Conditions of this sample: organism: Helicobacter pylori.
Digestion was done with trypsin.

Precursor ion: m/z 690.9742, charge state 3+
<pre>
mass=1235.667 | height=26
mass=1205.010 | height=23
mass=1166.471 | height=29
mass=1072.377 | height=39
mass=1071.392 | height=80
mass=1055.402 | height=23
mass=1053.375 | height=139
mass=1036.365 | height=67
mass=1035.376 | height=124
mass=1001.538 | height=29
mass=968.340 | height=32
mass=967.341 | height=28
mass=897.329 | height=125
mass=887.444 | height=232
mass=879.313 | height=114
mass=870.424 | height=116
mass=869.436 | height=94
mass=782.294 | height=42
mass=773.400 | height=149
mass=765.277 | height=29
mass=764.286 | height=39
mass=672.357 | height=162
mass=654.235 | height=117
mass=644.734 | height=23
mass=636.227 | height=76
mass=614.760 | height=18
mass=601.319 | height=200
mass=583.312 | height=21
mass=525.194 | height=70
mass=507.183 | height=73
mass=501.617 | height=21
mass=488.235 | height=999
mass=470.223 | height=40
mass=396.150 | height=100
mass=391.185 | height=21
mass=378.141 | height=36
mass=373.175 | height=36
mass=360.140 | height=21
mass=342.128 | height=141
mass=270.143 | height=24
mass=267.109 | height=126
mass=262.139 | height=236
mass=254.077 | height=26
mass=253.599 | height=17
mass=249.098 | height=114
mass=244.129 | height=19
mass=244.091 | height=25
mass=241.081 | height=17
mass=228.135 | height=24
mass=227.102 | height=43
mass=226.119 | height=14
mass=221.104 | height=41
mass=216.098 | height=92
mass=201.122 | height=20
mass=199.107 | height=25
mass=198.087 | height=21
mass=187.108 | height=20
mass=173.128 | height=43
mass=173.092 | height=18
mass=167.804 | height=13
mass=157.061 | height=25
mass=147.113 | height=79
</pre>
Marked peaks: y1+ 147.113; y2+ 262.139; y3+ 391.185; y4+ 488.235; y5+ 601.319; y6+ 672.357; y7+ 773.400; y8+ 887.444; b2+ 267.109; b3+ 396.150; b4+ 525.194; b5+ 654.235; b6+ 782.294; b7+ 897.329; b9+ 1071.392; y2-H2O+ 244.129; y3-H2O+ 373.175; y4-H2O+ 470.223; y5-H2O+ 583.312; y8-H2O+ 869.436; y8-NH3+ 870.424; b2-H2O+ 249.098; b3-H2O+ 378.141; b4-H2O+ 507.183; b5-H2O+ 636.227; b6-H2O+ 764.286; b7-H2O+ 879.313; b9-H2O+ 1053.375; internal TA 173.092; internal SL-CO 173.128; internal NT-H2O 198.087; internal PE-CO 199.107; internal SL 201.122; internal NT 216.098; internal PE 227.102; internal LN 228.135; internal QD 244.091; internal PED 342.128
Candidate sequences:
#1 EHEEEQDSSLNTALPEDK (prob. 99%)
Theoretical neutral mass: 2069.9025 Da
Mass error: -0.9 ppm
Bonds covered: 15 of 17
Stretches of unproven order: E1-H2